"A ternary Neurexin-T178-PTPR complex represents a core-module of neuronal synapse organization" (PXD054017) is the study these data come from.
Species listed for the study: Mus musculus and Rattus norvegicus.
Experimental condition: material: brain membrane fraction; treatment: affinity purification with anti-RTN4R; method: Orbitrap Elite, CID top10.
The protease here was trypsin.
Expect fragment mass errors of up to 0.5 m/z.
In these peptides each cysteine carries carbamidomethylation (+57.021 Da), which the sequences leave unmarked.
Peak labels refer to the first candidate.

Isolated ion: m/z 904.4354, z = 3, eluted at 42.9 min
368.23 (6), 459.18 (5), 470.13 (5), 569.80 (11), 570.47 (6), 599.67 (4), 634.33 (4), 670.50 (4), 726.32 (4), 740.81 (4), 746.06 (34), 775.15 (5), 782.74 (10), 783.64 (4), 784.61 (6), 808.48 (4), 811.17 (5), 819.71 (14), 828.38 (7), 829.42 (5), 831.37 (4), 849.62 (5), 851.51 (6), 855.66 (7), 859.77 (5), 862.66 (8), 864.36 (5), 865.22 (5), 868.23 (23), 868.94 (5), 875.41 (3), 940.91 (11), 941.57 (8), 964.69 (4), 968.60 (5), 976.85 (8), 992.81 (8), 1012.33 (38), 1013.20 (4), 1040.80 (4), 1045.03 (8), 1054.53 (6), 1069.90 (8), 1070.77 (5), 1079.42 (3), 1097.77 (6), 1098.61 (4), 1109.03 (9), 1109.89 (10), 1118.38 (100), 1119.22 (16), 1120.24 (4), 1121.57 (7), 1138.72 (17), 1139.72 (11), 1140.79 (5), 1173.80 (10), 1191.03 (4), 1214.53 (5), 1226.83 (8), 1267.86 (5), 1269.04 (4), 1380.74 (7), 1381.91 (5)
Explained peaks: y9+ at 828.38; y12+ at 1138.72; y12++ at 569.80; y13+ at 1267.86; y13++ at 634.33; y14+ at 1380.74; y17++ at 819.71; y19++ at 940.91; y20++ at 976.85; y21++ at 1012.33; y23++ at 1118.38; y23+++ at 746.06; b7+ at 831.37; b16++ at 864.36; b23++ at 1191.03; b24++ at 1226.83; y12-NH3+ at 1121.57; y23-H2O++ at 1109.03; b3-H2O+ at 459.18; b11-H2O+ at 1214.53; y24-H2O+++ or y24-NH3+++ at 782.74; y9+ isotope at 829.42; y12+ isotope at 1139.72; y13+ isotope at 1269.04; y14+ isotope at 1381.91
Top candidate: [+27.9949]-CCQPDAADKASVLEPGRPASAGNALK [0.80]